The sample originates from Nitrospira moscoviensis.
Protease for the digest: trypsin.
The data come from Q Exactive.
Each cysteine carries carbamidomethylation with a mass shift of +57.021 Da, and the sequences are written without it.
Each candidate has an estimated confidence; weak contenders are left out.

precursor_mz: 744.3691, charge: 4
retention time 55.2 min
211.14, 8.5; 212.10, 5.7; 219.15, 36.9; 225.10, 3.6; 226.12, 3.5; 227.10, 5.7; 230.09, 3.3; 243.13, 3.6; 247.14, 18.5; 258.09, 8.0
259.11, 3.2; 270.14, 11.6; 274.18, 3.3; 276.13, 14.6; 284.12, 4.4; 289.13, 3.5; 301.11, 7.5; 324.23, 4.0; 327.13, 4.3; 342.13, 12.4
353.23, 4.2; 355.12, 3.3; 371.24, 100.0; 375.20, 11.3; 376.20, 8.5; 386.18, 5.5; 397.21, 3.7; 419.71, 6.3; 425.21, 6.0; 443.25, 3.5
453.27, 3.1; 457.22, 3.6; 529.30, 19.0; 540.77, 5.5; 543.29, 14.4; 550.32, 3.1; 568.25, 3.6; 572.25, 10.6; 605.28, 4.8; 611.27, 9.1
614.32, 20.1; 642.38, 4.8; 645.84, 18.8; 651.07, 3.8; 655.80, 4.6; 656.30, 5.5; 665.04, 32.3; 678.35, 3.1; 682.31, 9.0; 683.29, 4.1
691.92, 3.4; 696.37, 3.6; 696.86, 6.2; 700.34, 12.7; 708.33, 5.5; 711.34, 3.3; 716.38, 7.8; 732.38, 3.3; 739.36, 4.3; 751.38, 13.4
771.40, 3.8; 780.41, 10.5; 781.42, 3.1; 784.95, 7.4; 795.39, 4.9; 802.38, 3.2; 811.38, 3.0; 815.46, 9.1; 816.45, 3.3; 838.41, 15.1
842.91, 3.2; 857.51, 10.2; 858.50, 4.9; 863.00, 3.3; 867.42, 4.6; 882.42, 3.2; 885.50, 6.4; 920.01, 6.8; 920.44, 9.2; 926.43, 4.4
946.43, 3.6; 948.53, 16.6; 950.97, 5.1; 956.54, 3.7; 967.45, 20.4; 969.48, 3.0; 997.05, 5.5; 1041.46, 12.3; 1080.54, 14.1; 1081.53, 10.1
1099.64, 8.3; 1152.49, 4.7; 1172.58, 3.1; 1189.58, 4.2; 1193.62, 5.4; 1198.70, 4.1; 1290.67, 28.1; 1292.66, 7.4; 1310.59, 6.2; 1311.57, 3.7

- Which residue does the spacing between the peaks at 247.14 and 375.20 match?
  The difference is 128.06, which corresponds to glutamine (Q), residue mass 128.06.

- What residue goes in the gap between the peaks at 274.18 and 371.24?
  With a residue mass of 97.05, proline (P) matches the gap of 97.06.

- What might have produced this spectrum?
  VFQPCKADKPEDPATPIIESHAGDPVR
Confidence: confident, 99%
Other possibilities: nothing close

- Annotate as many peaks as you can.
  211.14 PI internal; 219.15 a2; 225.10 SH internal; 226.12 QP internal; 227.10 PE internal; 230.09 PC-CO internal; 243.13 IE internal; 247.14 b2; 258.09 PC internal; 270.14 PAT internal; 274.18 y2; 276.13 FQ internal; 284.12 DPA internal; 289.13 CK internal; 324.23 PII internal; 342.13 PED internal; 353.23 y3-H2O; 371.24 y3; 375.20 b3; 376.20 y7 2+; 386.18 PCK internal; 419.71 y8 2+; 453.27 PIIE internal; 457.22 PCKA internal; 540.77 y10 2+; 543.29 y5; 572.25 PCKAD internal; 614.32 y6; 645.84 y12 2+; 696.37 y13 2+; 700.34 PCKADK internal; 708.33 b12 2+; 751.38 y7; 771.40 y15-H2O 2+; 780.41 y15 2+; 838.41 y8; 842.91 b15 2+; 867.42 y24 3+; 882.42 b16-H2O 2+; 950.97 y18 2+; 967.45 y9; 1080.54 y10; 1193.62 y11; 1290.67 y12

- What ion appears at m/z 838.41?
  m/z 838.41 is identified as y8, representing the last 8 residues (SHAGDPVR), charge 1+.

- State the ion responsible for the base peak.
  It is y3 at m/z 371.24: the last 3 residues (PVR), charge 1+.